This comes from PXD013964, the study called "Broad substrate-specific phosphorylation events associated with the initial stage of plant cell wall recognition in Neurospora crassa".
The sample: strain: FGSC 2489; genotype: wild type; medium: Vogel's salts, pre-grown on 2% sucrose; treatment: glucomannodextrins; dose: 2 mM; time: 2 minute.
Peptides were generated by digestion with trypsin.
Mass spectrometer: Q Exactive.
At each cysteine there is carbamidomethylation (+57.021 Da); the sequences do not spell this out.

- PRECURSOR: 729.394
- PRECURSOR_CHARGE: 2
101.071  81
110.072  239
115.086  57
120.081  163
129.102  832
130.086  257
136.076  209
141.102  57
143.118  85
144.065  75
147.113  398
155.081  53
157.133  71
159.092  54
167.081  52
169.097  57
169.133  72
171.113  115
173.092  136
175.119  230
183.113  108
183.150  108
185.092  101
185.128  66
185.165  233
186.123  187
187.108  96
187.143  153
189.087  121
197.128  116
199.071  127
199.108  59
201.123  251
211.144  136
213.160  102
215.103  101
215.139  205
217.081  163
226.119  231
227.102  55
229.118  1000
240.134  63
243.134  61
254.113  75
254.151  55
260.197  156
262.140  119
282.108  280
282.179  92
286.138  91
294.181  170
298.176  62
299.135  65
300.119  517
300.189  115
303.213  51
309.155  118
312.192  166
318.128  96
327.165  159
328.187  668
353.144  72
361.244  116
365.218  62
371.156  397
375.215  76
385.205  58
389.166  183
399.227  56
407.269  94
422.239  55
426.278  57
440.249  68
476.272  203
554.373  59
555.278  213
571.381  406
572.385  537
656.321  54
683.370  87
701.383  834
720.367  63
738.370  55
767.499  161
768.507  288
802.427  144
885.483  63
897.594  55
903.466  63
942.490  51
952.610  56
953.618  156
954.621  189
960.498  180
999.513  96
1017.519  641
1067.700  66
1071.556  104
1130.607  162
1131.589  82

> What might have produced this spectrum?
IDVLGGTTPQTLDK
Confidence in the match: 0.99

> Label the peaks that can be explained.
147.113: y1, 262.140: y2, 476.272: y4, 701.383: y6, 802.427: y7, 960.498: y9, 1017.519: y10, 1130.607: y11, 229.118: b2, 328.187: b3, 129.102: y1-H2O, 130.086: y1-NH3, 683.370: y6-H2O, 942.490: y9-H2O, 999.513: y10-H2O, 201.123: a2, 300.189: a3, 309.155: int(TPQ-H2O), 327.165: int(TPQ), 385.205: int(DVLG), 440.249: int(PQTL), 555.278: int(PQTLD), 101.071: imm. Q

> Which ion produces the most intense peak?
That's b2 at m/z 229.118, in other words the first 2 residues (ID), charge 1+.

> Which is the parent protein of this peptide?
ACW-7 (acw-7, Q7S2L6), residues 58 to 71.

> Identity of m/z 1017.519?
Peak at m/z 1017.519, assigned y10: the last 10 residues (GGTTPQTLDK), charge 1+.